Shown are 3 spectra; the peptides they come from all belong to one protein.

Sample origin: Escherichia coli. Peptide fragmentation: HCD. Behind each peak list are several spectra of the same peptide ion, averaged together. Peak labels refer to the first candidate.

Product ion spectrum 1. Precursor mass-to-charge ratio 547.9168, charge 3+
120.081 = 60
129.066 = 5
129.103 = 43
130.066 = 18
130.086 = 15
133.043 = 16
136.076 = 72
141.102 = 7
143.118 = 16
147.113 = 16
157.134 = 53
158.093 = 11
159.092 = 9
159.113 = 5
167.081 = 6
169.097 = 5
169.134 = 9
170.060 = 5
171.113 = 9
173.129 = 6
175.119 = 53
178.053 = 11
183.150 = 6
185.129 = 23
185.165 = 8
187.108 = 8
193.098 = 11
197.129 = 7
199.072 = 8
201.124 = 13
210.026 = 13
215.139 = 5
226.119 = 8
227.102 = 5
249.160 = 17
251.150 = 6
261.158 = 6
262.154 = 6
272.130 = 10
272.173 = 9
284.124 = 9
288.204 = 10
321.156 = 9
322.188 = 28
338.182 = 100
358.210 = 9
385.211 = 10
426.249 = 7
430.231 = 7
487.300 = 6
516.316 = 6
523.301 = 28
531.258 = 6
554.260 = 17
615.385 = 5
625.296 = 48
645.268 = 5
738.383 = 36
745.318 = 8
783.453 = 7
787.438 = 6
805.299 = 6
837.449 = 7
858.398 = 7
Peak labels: 133.043 (C(cam) immonium), 136.076 (Y immonium), 143.118 (internal-LG-28), 157.134 (a2), 158.093 (y1-17), 171.113 (internal-LG), 175.119 (y1), 185.129 (b2), 321.156 (y2-17), 338.182 (y2), 554.260 (y4), 625.296 (y5), 645.268 (b7), 738.383 (y6), 805.299 (b8), 837.449 (y7)
Peptide candidates:
#1 ALGGGC[Carbamidomethyl]EC[Carbamidomethyl]VLATDYR | almost certain

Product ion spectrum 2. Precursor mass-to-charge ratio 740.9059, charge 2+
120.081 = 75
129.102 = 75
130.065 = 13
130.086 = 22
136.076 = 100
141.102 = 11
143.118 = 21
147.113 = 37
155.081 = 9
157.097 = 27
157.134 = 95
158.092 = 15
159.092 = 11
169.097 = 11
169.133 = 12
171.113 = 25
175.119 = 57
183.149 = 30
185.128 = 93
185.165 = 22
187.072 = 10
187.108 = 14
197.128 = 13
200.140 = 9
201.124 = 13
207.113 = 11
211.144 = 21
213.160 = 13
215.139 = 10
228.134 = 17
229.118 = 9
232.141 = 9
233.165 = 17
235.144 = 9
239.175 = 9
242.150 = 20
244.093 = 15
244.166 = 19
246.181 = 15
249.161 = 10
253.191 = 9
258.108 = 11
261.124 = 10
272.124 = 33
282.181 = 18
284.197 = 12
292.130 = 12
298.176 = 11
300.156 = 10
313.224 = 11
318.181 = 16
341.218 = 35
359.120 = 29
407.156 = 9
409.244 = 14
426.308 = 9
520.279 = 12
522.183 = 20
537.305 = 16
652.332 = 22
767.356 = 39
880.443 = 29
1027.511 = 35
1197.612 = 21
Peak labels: 120.081 (F immonium), 129.102 (y1-18), 130.086 (y1-17), 136.076 (Y immonium), 143.118 (internal-GI-28), 147.113 (y1), 157.097 (internal-VG), 157.134 (a2), 171.113 (internal-GI), 185.128 (b2), 185.165 (internal-LV-28), 201.124 (internal-LN[Deamidated]-28), 213.160 (internal-LV), 229.118 (internal-LN[Deamidated]), 244.093 (internal-DQ), 246.181 (y2), 284.197 (b3), 292.130 (internal-QY), 313.224 (a4), 318.181 (internal-GIF), 341.218 (b4), 359.120 (internal-N[Deamidated]DQ), 407.156 (internal-DQY), 409.244 (y3), 520.279 (y4-17), 522.183 (internal-N[Deamidated]DQY), 537.305 (y4), 652.332 (y5), 767.356 (y6), 880.443 (y7), 1027.511 (y8), 1197.612 (y10)
Peptide candidates:
#1 ALVGIFLN[Deamidated]DQYVK | almost certain

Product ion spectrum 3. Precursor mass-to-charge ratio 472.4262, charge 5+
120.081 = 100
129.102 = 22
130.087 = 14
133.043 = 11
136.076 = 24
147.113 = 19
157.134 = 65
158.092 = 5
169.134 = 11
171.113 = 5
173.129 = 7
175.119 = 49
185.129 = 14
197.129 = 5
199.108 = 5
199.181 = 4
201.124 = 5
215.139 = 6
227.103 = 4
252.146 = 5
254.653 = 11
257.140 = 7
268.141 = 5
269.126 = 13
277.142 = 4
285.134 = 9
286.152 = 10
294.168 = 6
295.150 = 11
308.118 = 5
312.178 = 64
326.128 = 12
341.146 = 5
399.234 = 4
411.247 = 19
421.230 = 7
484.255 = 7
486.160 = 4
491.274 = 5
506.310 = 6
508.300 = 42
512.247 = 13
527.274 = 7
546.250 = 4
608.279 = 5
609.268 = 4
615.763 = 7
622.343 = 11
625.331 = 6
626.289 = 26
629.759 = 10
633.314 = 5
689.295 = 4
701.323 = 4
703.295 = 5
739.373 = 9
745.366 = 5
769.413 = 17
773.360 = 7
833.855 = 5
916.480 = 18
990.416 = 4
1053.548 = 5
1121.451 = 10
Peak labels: 120.081 (F immonium), 133.043 (C(cam) immonium), 157.134 (a2), 158.092 (y1-17), 169.134 (internal-PV-28), 175.119 (y1), 185.129 (b2), 197.129 (internal-PV), 199.108 (internal-PE-28), 227.103 (internal-PE), 254.653 (y4^2), 257.140 (y6^3), 268.141 (internal-ER-18), 285.134 (internal-HF), 286.152 (internal-ER), 294.168 (y2-18), 295.150 (y2-17), 312.178 (y2), 326.128 (internal-GMH), 341.146 (internal-PEN), 399.234 (internal-LER), 411.247 (y3), 486.160 (internal-C[Carbamidomethyl]GMH), 491.274 (y4-17), 508.300 (y4), 512.247 (internal-ERPE), 527.274 (y8^2), 546.250 (internal-HFFN), 622.343 (y5), 701.323 (y11^2), 769.413 (y6), 916.480 (y7), 1053.548 (y8)
Peptide candidates:
#1 ALERPENFC[Carbamidomethyl]GMHFFNPVHR | almost certain

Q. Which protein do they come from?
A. Fatty acid oxidation complex subunit alpha (fadB, P21177).

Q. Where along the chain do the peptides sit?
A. ALGGGCECVLATDYR (113-127), ALVGIFLNDQYVK (288-300), ALERPENFCGMHFFNPVHR (439-457).

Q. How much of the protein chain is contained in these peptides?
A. 6% coverage, from 47 of 729 residues.